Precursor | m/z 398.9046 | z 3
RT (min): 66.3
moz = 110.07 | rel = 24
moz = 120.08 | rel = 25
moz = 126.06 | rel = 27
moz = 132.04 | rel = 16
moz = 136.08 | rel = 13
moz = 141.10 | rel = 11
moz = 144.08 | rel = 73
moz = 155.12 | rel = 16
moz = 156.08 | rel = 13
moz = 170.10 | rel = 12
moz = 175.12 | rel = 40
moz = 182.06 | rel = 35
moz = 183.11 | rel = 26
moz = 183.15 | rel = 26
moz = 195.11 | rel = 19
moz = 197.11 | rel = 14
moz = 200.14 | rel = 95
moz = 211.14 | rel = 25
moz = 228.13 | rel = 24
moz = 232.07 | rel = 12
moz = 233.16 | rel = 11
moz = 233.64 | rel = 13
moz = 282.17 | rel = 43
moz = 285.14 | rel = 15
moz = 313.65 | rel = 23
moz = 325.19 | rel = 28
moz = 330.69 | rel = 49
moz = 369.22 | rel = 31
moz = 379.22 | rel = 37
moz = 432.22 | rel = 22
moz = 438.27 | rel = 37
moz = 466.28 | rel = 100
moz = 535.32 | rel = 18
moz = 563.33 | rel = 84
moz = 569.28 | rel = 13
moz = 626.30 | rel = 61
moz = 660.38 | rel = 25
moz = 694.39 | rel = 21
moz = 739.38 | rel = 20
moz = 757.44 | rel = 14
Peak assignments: 175.12 is y1+ | 369.22 is y3+ | 466.28 is y4+ | 233.64 is y4++ | 563.33 is y5+ | 282.17 is y5++ | 660.38 is y6+ | 330.69 is y6++ | 757.44 is y7+ | 379.22 is y7++ | 228.13 is b2+ | 325.19 is b3+ | 438.27 is b4+ | 535.32 is b5+ | 200.14 is a2+ | 183.15 is int(LP-CO) | 195.11 is int(PP) | 211.14 is int(LP)
Ranking:
  NLPLPPPPPPR: 0.99
Modifications: none; Protein match: Heterogeneous nuclear ribonucleoprotein K (HNRNPK, P61978); Residues: 306-316; Measured neutral mass: 1193.692 Da

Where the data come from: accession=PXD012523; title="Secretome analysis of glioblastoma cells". Origin (species): Homo sapiens. The sample: strain: LN308 glioblastoma cell line; material: conditioned medium (secretome); medium: serum-free DMEM; extract: ethanol-precipitated proteins, tryptic digest. The peptides come from proteins digested with trypsin. Peptides were fragmented with HCD and the spectra were recorded on Q Exactive.